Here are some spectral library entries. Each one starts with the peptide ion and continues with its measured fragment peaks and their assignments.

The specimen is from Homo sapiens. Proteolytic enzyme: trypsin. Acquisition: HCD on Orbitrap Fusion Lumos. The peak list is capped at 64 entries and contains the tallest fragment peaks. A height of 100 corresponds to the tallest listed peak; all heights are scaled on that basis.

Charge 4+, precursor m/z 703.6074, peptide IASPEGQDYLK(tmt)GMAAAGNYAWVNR
[110.071,14]
[120.080,14]
[136.075,63] "Y immonium"
[157.133,13] "a(2)"
[159.091,20] "W immonium"
[175.118,20] "y(1)"
[178.314,13]
[178.333,49]
[185.128,15] "b(2)"
[186.087,7]
[199.107,7]
[227.102,14]
[230.170,65] "tag ion"
[272.134,9] "y(2)-NH3"
[279.145,10] "y(4)-NH3++"
[289.161,12] "y(2)"
[314.142,7]
[376.276,50]
[386.260,25]
[388.230,33] "y(3)"
[433.758,8]
[471.349,20]
[473.323,7]
[490.318,100]
[499.345,89]
[527.208,13] "int(PEGQD)"
[571.368,11]
[574.309,83] "y(4)"
[586.384,8]
[603.402,93]
[630.209,8]
[637.417,17]
[638.348,8]
[645.346,68] "y(5)"
[710.366,11] "y(17)+++"
[716.485,24]
[724.457,7]
[744.896,16] "b(12)++"
[753.879,11]
[760.861,34]
[789.395,7]
[808.412,26] "y(6)"
[820.436,12]
[820.895,7]
[834.404,12]
[834.893,15]
[853.502,7]
[882.908,11]
[883.412,14]
[885.833,8]
[891.910,95]
[906.964,10]
[922.446,12] "y(7)"
[927.428,34]
[962.444,13] "y(8)-NH3"
[979.472,23] "y(8)"
[984.451,25]
[993.464,8]
[1040.480,10]
[1048.482,13]
[1050.515,12] "y(9)"
[1085.540,9]
[1153.607,14]
[1192.567,8]
Certainty: 99%

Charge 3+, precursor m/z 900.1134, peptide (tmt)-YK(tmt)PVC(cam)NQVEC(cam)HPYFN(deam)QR
[110.071,11] "H immonium"
[112.658,1]
[113.698,2]
[118.368,1]
[131.425,2]
[142.966,2]
[153.736,2]
[158.092,2] "y(1)-NH3"
[163.729,2]
[175.119,10] "y(1)"
[178.319,13]
[178.339,7]
[198.944,2]
[230.170,20] "tag ion"
[246.805,2]
[261.125,5] "int(PY)"
[285.168,4] "y(2)-H2O"
[286.150,8] "y(2)-NH3"
[303.177,100] "y(2)"
[361.753,6]
[365.238,3] "a(1)"
[375.750,7] "b(2)++"
[393.233,5] "b(1)"
[400.196,3] "y(3)-H2O"
[418.204,8] "y(3)"
[459.812,6]
[473.816,4] "b(4)++"
[523.218,4] "int(PYFN(deam))"
[539.831,3]
[553.828,7] "b(5)++"
[595.372,3]
[596.855,3]
[610.849,14] "b(6)++"
[611.341,6]
[619.360,11]
[660.879,17]
[674.877,39] "b(7)++"
[710.413,5]
[722.495,3] "a(2)"
[724.411,16] "b(8)++"
[728.336,2] "y(5)"
[750.493,16] "b(2)"
[780.425,4] "b(9)-NH3++"
[788.933,23] "b(9)++"
[798.474,3]
[799.463,3]
[823.443,3]
[824.409,7]
[825.392,22] "y(6)"
[826.384,3]
[854.951,9]
[868.947,15] "b(10)++"
[870.767,2]
[923.478,11]
[937.481,10] "b(11)++"
[962.449,4] "y(7)"
[1105.039,3]
[1122.484,7] "y(8)"
[1192.603,3]
[1198.587,13] "b(15)++"
[1220.690,3] "b(6)"
[1251.521,9] "y(9)"
[1272.109,4]
Certainty: 99%

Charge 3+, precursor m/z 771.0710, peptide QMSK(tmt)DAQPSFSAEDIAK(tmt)
[120.081,18] "F immonium"
[136.075,9]
[159.091,9]
[167.081,20] "int(PS-H2O)"
[178.327,35]
[179.048,8]
[184.108,8]
[185.092,16] "int(PS)"
[230.170,90] "tag ion"
[313.243,11]
[314.149,10]
[359.212,8]
[376.277,71] "y(1)"
[386.260,9]
[401.210,16] "b(5)-H2O++"
[401.706,12] "b(5)-NH3++"
[436.730,8] "b(6)-H2O++"
[445.242,11]
[447.314,100] "y(2)"
[487.270,15]
[500.758,11] "b(7)-H2O++"
[501.259,14] "b(7)-NH3++"
[509.767,9] "b(7)++"
[560.320,10]
[560.400,50] "y(3)"
[575.370,9]
[577.367,15]
[599.346,8]
[600.356,17]
[675.427,43] "y(4)"
[690.855,9]
[691.359,13]
[699.426,20]
[729.383,12]
[731.426,9]
[734.302,8]
[759.426,25]
[762.430,8]
[802.400,26] "b(5)-NH3"
[804.471,40] "y(5)"
[806.974,24]
[819.435,29] "b(5)"
[819.970,10]
[862.463,13] "a(6)"
[873.437,15] "b(6)-NH3"
[875.505,31] "y(6)"
[890.462,27] "b(6)"
[907.493,12]
[944.526,8] "y(7)-H2O"
[962.540,41] "y(7)"
[973.499,9]
[990.528,16] "a(7)"
[1000.526,10] "b(7)-H2O"
[1001.504,39] "b(7)-NH3"
[1018.523,51] "b(7)"
[1078.096,14]
[1078.609,26]
[1079.589,11]
[1109.617,19] "y(8)"
[1158.632,15]
[1159.618,9]
[1196.637,9] "y(9)"
[1293.686,25] "y(10)"
[1294.709,23]
Certainty: 99%

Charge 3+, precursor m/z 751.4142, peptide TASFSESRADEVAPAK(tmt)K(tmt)
[120.080,11] "F immonium"
[132.488,4]
[132.613,4]
[145.097,23] "a(2)"
[150.726,4]
[173.092,10] "b(2)"
[174.262,4]
[178.316,22]
[178.336,34]
[207.112,5]
[219.149,6]
[224.788,5]
[230.170,52] "tag ion"
[242.114,5] "b(3)-H2O"
[247.145,5]
[260.123,9] "b(3)"
[276.167,6]
[350.237,5]
[361.188,8]
[376.277,19] "y(1)"
[404.876,5]
[450.810,8]
[451.316,52] "y(4)++"
[486.834,22] "y(5)++"
[505.336,10]
[529.344,8]
[536.366,10] "y(6)++"
[543.994,16]
[544.331,18]
[600.893,12] "y(7)++"
[601.389,17] "y(7)++ isotope"
[602.364,7]
[618.419,8]
[677.894,7]
[678.408,7]
[687.419,9]
[693.924,12] "y(9)++"
[694.410,18]
[718.067,13]
[736.925,9]
[737.074,22]
[741.750,8]
[744.498,16]
[745.744,30] "p-NH3+++"
[747.503,7]
[804.562,8] "y(3)"
[901.619,27] "y(4)"
[924.028,9]
[939.482,8]
[947.991,8]
[972.663,7] "y(5)"
[1003.543,8]
[1012.536,11]
[1026.536,9]
[1039.552,14]
[1041.070,33]
[1048.055,53]
[1048.558,100]
[1052.457,23] "b(10)"
[1076.597,7]
[1181.503,14] "b(11)"
[1323.612,9] "a(13)"
[1351.619,11] "b(13)"
Certainty: 99%

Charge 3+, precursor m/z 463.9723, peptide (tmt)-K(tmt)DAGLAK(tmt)
[110.071,6]
[120.080,3]
[136.075,3]
[156.123,3]
[173.150,3]
[175.119,5]
[175.156,3]
[178.321,5]
[186.153,2]
[220.150,3]
[221.160,3]
[230.170,37] "tag ion"
[280.221,6]
[294.219,4] "b(1)++"
[303.224,3]
[315.739,12]
[351.230,3]
[351.732,55] "b(2)++"
[376.277,17] "y(1)"
[387.251,7] "b(3)++"
[401.764,3]
[415.761,13] "b(4)++"
[432.313,3]
[442.925,6]
[447.314,16] "y(2)"
[458.249,4]
[458.307,16]
[467.266,9]
[468.278,5]
[472.304,11] "b(5)++"
[493.822,2]
[507.822,7] "b(6)++"
[516.827,10]
[532.361,3]
[545.331,2]
[546.334,5]
[547.339,6]
[560.398,4] "y(3)"
[573.340,5]
[580.874,14]
[608.385,4]
[608.891,4]
[609.389,6]
[616.392,7]
[616.893,36]
[617.397,77]
[617.898,100]
[632.396,3]
[688.457,22] "y(5)"
[702.454,6] "b(2)"
[788.483,3]
[803.484,9] "y(6)"
[830.513,4] "b(4)"
[859.520,3]
[915.604,4] "a(5)"
[943.601,5] "b(5)"
[1006.621,2]
[1014.634,4] "b(6)"
[1062.649,2]
[1063.653,3]
[1075.651,8]
[1077.652,16]
[1079.671,21]
[1081.667,9]
Certainty: 98%